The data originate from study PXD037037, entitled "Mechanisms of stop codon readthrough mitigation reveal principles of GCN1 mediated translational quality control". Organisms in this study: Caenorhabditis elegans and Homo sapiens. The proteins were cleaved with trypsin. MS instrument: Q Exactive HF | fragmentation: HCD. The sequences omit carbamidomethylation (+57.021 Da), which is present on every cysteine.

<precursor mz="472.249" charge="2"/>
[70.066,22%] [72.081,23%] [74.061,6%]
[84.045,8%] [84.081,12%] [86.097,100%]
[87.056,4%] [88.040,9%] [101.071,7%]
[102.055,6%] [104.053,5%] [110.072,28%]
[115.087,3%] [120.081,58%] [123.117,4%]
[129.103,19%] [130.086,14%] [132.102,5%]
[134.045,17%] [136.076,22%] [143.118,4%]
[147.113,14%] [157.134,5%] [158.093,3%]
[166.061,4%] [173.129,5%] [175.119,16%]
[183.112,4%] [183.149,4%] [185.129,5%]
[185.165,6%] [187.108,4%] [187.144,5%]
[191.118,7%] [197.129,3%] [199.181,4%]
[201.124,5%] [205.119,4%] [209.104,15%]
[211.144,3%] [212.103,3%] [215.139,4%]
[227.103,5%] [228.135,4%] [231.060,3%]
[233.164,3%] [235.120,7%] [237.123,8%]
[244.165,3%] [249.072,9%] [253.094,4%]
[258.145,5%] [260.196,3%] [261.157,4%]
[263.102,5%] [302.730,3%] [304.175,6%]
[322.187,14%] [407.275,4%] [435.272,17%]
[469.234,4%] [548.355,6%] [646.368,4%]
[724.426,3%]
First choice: HALIIFDD (high, 99%)
Chemical formula: C44H66N10O13
Calculated mass: 942.4811 Da
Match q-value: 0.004
Order not shown by the fragments: H1-A2
Peak identities:
- L/I immonium, 86.097
- D immonium, 88.040
- H immonium, 110.072
- F immonium, 120.081
- y1, 134.045
- int AL-CO, 157.134
- int AL, 185.129
- b2, 209.104
- y2-H2O, 231.060
- int IF-CO, 233.164
- y2, 249.072
- int IF, 261.157
- int FD, 263.102
- b3-H2O, 304.175
- b3, 322.187
- a4, 407.275
- b4, 435.272
- b5, 548.355